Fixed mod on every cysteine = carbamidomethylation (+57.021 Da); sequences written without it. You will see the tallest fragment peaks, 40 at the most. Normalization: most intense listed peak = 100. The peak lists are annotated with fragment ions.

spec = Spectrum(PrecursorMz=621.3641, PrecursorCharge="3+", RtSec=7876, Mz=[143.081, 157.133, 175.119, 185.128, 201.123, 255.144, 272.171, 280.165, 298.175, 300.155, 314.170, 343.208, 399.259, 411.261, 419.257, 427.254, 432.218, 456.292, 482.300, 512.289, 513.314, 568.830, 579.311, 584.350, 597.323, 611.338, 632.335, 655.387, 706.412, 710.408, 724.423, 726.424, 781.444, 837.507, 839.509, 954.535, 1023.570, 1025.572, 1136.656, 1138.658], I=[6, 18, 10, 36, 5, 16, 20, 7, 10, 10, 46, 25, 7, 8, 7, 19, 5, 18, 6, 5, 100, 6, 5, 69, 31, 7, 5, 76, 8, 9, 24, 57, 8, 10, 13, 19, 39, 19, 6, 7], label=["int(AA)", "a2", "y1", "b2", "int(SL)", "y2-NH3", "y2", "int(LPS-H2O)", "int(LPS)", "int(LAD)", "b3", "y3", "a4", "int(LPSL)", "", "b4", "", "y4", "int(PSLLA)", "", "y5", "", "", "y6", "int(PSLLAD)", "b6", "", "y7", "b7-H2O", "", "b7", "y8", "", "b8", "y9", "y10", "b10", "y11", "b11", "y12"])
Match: LAELPSLLADLAAAGLAPR
Match probability: 0.99
Modified residues: none | Molecular formula: C84H144N22O25 | Matched intensity: 94% | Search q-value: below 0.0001 | Measured neutral mass: 1861.070 Da | Order taken from the database: L1-A2, P5-S6

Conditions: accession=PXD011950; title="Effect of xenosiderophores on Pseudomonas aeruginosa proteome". Taxonomy: Pseudomonas aeruginosa PAO1. Conditions of this sample: strain: PAO1; material: cell lysate; medium: iron-starvation medium. Protein cleavage by trypsin. The mass spectrometer was Q Exactive.